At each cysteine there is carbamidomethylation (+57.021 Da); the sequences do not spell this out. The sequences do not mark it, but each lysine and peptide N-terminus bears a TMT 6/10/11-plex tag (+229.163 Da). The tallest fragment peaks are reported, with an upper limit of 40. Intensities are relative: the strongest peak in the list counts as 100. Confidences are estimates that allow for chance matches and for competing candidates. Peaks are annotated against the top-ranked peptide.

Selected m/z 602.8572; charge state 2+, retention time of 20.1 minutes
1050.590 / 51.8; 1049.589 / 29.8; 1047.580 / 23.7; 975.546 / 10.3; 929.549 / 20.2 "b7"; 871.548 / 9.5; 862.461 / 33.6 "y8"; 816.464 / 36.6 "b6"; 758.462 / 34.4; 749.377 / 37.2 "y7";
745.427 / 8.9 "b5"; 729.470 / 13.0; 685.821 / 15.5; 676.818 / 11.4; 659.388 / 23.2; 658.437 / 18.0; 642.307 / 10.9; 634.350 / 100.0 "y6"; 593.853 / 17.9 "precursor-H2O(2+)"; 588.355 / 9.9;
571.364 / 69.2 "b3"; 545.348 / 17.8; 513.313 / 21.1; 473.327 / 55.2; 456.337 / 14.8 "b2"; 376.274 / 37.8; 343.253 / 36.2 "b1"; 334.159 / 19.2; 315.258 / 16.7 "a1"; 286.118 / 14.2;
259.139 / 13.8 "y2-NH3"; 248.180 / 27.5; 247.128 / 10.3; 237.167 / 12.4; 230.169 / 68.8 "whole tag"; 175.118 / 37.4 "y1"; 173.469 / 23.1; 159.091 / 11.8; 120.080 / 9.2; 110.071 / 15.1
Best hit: LLN(+0.98)SSAITR [99%]
Chemical formula: C49[13C]4H94N13[15N]O17 | Theoretical neutral mass: 1203.7026 Da | Precursor neutral mass: 1203.700 Da | Order not fixed by the main ion series: none

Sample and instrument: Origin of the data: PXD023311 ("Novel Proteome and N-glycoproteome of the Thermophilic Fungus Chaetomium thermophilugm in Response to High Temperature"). Source organism: Thermochaetoides thermophila. Sample conditions: strain: CGMCC 3.17990; material: mycelium; medium: CCM medium; time: 3 days growth; temperature: 30, 50 and 55 °C mixed in one TMT set; fraction: 11. Proteins were subjected to digestion with trypsin. Precursors were fragmented using HCD; instrument: Q Exactive Plus.